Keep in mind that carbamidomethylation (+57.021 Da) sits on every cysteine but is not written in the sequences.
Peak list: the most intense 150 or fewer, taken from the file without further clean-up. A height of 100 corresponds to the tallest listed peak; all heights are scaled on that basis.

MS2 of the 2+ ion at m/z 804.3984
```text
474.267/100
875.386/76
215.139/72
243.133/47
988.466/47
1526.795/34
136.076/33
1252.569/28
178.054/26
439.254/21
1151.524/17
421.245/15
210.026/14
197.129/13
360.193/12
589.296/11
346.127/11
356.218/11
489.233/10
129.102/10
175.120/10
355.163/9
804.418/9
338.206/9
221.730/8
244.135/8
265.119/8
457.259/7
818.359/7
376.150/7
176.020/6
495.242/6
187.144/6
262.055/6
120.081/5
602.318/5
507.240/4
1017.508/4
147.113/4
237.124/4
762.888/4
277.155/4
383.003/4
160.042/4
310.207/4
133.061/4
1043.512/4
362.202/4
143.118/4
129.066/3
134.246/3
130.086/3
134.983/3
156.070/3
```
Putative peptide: EIITYLGNDDPTTR (0.99)
Monoisotopic mass: 1606.7839 Da; Error: -1.0 ppm; Matched intensity: 68%; Neutral mass: 1606.782 Da
Annotation: 474.267 (y4) | 875.386 (y8) | 215.139 (a2) | 243.133 (b2) | 988.466 (y9) | 136.076 (Imm-Y) | 1252.569 (y11) | 439.254 (b4-H2O) | 1151.524 (y10) | 360.193 (y3-NH3) | 589.296 (y5) | 356.218 (b3) | 175.120 (y1) | 338.206 (b3-H2O) | 244.135 (b2 iso1) | 265.119 (int TY) | 457.259 (b4) | 818.359 (y7) | 602.318 (b5-H2O) | 237.124 (int TY-CO) | 277.155 (int YL)

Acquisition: Proteins were cut into peptides with trypsin. These spectra were measured on Orbitrap Fusion. The peak lists were processed by MaxQuant, which moves fragments of known charge to their 1+ m/z.